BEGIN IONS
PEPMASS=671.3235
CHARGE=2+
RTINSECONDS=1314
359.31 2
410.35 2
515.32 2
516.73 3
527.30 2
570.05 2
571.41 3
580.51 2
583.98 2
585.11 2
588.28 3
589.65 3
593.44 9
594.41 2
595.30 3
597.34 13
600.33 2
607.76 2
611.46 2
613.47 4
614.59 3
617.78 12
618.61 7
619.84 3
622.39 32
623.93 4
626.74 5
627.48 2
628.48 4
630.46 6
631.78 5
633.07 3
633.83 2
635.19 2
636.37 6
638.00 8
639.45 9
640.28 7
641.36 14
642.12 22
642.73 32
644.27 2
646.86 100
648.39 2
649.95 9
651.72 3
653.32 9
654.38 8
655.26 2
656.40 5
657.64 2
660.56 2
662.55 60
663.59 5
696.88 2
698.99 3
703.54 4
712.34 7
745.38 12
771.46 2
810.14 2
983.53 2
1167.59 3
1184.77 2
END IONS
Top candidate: (tmt)-ERDDQMYR, 95%
Theoretical neutral mass: 1340.6346 Da | Precursor error: -1.6 ppm | Explained intensity: 22% | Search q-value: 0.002 | Protein match: Mitochondrial inner membrane m-AAA protease component paraplegin (SPG7, Q9UQ90) | Protein positions: 132-139 | Organism: Homo sapiens
Annotation: {"597.34": "y4", "712.34": "y5", "983.53": "y7", "515.32": "b2", "630.46": "b3", "745.38": "b4", "1167.59": "b7", "613.47": "b3-NH3", "662.55": "p-H2O(2+)"}

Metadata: Source organism: Homo sapiens. Digestion protease: trypsin. Tandem mass spectra were obtained on Orbitrap Fusion Lumos by means of CID fragmentation. Expect fragment mass errors of up to 0.5 m/z.